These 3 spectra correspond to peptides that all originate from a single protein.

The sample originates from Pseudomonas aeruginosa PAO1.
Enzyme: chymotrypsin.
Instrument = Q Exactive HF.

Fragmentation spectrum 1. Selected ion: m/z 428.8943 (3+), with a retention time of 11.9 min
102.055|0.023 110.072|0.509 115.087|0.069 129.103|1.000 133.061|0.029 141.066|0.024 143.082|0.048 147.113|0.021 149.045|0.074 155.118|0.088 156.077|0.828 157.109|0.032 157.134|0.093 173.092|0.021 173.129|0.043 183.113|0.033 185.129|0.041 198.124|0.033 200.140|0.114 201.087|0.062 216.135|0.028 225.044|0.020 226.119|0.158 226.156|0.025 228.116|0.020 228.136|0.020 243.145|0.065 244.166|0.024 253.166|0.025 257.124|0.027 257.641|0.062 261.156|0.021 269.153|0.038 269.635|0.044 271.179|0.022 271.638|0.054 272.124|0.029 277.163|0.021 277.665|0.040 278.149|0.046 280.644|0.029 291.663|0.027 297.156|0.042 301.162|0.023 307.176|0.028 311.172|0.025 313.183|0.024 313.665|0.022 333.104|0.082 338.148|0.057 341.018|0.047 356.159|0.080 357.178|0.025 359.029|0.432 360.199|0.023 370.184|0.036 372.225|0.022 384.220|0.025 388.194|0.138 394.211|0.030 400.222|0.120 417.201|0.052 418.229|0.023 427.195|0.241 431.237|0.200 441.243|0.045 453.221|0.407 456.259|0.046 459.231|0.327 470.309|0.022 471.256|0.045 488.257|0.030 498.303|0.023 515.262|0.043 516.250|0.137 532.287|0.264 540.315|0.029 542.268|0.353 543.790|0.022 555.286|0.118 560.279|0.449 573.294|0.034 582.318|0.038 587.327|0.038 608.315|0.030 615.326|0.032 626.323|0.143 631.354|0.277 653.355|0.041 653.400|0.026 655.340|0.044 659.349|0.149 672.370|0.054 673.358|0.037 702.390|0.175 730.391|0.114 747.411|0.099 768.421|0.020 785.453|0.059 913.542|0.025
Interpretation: RSGSATVAKAEAH (99%)
Fragment assignments:
imm(E)	102.055
imm(H)	110.072
y1	156.077
int AT	173.092
int AK	200.140
int AE	201.087
y5-17^2	269.635
int AKA	271.179
b6-18^2	271.638
int AEA	272.124
y5^2	278.149
b6^2	280.644
b3	301.162
y6^2	313.665
y3-18	338.148
y3	356.159
b8-17^2	357.178
a4	360.199
b4-18	370.184
b4	388.194
int AKAE	400.222
y4	427.195
a5	431.237
b10-18^2	456.259
b5	459.231
a6	532.287
b6-18	542.268
y5	555.286
b6	560.279
y6-18	608.315
y6	626.323
a7	631.354
b7	659.349
a8	702.390
b8	730.391

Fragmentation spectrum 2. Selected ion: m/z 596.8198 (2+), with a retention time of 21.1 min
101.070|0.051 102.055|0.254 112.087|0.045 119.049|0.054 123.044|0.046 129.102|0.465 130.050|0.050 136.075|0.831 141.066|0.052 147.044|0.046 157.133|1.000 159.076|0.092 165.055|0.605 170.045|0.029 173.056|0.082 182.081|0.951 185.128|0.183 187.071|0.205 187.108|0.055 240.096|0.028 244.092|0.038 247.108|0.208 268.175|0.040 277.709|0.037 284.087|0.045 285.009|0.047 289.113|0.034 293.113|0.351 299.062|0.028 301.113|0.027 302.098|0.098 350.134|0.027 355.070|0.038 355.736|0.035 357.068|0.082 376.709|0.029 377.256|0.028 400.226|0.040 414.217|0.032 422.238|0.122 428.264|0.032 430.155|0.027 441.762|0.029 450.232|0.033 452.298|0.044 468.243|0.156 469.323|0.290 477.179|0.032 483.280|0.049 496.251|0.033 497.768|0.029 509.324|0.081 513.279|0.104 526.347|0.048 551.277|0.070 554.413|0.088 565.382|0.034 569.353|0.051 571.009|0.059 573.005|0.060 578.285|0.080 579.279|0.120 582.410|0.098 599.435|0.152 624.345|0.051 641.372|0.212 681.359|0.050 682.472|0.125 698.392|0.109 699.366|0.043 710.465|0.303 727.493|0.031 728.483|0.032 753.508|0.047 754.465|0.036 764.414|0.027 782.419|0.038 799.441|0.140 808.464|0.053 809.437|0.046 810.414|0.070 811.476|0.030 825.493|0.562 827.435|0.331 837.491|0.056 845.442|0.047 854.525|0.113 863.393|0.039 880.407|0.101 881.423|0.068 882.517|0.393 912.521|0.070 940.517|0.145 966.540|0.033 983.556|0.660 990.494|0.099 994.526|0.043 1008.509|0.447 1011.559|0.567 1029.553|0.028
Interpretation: ALKRIQDGEY (99%)
Fragment assignments:
imm(Q)	101.070
imm(E)	102.055
imm(R-17)	112.087
imm(Y)	136.075
a2	157.133
int GE-28	159.076
int DG	173.056
y1	182.081
b2	185.128
int GE	187.071
int QD	244.092
int DGE-18	284.087
y2-18	293.113
int QDG	301.113
int DGE	302.098
y3-18	350.134
b6^2	355.736
int QDGE	430.155
b8^2	441.762
b4-17	452.298
b4	469.323
y8-17^2	496.251
b9-17^2	497.768
int RIQD	513.279
int KRIQ	526.347
a5	554.413
b5-17	565.382
b5	582.410
a6	682.472
b6	710.465
b7-17	808.464
b7	825.493
a8	854.525
y7-17	863.393
y7	880.407
b8	882.517
a9	983.556
y8-18	990.494
b9-17	994.526
y8	1008.509
b9	1011.559

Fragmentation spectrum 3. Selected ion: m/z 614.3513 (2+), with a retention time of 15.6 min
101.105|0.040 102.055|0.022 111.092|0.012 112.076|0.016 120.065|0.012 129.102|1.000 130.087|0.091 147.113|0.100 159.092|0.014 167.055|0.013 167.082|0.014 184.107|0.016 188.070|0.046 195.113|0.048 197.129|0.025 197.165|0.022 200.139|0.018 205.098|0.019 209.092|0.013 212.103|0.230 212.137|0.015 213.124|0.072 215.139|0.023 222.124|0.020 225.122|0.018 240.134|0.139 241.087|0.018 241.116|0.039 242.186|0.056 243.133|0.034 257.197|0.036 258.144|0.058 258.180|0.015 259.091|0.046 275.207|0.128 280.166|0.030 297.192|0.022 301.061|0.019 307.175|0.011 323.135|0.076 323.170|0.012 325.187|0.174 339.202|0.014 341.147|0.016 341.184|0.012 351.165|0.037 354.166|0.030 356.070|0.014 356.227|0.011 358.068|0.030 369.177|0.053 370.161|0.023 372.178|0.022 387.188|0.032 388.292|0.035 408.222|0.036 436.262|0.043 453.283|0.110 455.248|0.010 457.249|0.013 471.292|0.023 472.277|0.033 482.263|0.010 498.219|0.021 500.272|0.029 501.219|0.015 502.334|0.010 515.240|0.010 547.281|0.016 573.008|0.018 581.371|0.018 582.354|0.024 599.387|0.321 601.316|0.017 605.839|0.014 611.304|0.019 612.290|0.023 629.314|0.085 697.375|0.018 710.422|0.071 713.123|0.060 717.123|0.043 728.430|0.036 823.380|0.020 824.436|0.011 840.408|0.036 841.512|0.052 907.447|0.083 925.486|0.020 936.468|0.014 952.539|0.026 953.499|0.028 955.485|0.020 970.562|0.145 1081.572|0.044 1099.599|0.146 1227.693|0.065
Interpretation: KEEIEPNLKK (99%)
Fragment assignments:
imm(E)	102.055
y1-18	129.102
y1-17	130.087
y1	147.113
b2-18	240.134
b2-17	241.116
y2-18	257.197
b2	258.144
y2-17	258.180
y2	275.207
int EPN-18	323.135
int PNL	325.187
int EPN	341.147
int EEI-18	354.166
int NLK	356.227
b3-18	369.177
b3-17	370.161
int EEI	372.178
b3	387.188
y3	388.292
int PNLK	453.283
a4	472.277
b4-18	482.263
b4	500.272
int EEIE	501.219
y4	502.334
y5-17	582.354
y5	599.387
a5	601.316
precursor-17^2	605.839
b5-18	611.304
b5-17	612.290
b5	629.314
y6-18	710.422
y6	728.430
b7-17	823.380
b7	840.408
y7	841.512
b8-17	936.468
y8-18	952.539
b8	953.499
y8	970.562
y9	1099.599
precursor	1227.693

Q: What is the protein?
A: Ketol-acid reductoisomerase (NADP(+)) (ilvC, Q9HVA2).

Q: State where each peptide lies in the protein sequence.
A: RSGSATVAKAEAH (47-59), KEEIEPNLKK (90-99), ALKRIQDGEY (277-286).

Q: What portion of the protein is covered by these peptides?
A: The sequence coverage is 33 of 338 residues, equal to 10%.